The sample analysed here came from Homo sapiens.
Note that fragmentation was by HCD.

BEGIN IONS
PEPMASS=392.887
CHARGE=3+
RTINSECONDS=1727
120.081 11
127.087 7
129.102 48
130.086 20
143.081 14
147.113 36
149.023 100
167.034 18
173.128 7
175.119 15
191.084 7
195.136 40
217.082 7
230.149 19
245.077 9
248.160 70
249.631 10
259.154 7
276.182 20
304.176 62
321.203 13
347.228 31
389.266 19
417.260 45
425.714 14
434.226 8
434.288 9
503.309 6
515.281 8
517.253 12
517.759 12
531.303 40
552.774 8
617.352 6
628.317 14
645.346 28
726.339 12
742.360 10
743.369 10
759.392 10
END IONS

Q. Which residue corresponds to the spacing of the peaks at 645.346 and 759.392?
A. Gap of 114.046 observed, consistent with residue mass 114.043 for asparagine (N).

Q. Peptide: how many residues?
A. 10 amino acid residues.

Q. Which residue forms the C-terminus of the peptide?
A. Lysine [K].

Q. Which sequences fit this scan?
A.
1) RFINNNAVTK (99%)

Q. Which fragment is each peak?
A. 120.081 -> imm. F, 129.102 -> y1-H2O, 130.086 -> y1-NH3, 147.113 -> y1, 230.149 -> y2-H2O, 248.160 -> y2, 276.182 -> a2, 304.176 -> b2, 347.228 -> y3, 389.266 -> a3, 417.260 -> b3, 503.309 -> a4, 515.281 -> y5-NH3, 531.303 -> b4, 617.352 -> a5, 628.317 -> b5-NH3, 645.346 -> b5, 742.360 -> b6-NH3, 743.369 -> y7-NH3, 759.392 -> b6